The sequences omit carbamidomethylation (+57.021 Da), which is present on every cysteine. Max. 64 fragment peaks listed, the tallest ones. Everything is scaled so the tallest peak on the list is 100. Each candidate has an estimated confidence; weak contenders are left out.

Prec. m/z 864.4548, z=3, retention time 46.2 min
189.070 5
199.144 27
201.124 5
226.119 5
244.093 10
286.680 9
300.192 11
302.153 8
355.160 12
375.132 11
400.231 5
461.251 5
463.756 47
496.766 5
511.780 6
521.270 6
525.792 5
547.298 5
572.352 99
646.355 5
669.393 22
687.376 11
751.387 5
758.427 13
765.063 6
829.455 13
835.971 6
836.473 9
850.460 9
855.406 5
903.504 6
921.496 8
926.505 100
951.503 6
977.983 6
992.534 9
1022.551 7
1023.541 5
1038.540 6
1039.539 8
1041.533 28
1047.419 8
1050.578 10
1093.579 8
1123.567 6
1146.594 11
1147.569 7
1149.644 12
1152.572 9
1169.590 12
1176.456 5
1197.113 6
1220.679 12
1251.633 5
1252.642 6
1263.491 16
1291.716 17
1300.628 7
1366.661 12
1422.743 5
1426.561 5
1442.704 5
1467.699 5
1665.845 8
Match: VVTPQIHQFVAAMQDPAADPATKR (secure)
Chemical formula: C114H183N33O34S
Calculated monoisotopic mass: 2590.3326 Da
Precursor error: +3.8 ppm
Intensity explained: 66%
Bond coverage: 13 of 23
Source protein: Carnitine O-acetyltransferase (FRAAL1805, Q0RPS4)
Organism: Frankia alni
Assigned peaks:
b2 199.144
int VT 201.124
int PQ 226.119
int QD 244.093
y5 2+ 286.680
b3 300.192
int DPAA 355.160
int MQD 375.132
y9 2+ 463.756
y10 2+ 521.270
b9 2+ 525.792
y5 572.352
b12 2+ 646.355
y6 687.376
int PQIHQF 751.387
y8 829.455
b8 903.504
y9 926.505
y10 1041.533
b9 1050.578
b10 1149.644
y11-NH3 1152.572
y11 1169.590
y22 2+ 1197.113
b11 1220.679
b12 1291.716
y12 1300.628
y14 1442.704
b15 1665.845

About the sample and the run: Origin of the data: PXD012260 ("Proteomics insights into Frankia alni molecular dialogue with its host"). Source organism: Frankia alni ACN14a. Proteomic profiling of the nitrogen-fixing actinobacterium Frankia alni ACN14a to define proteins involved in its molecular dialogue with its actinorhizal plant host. Sample details: strain: ACN14a. Proteolytic enzyme: trypsin. Spectra were acquired on Q Exactive.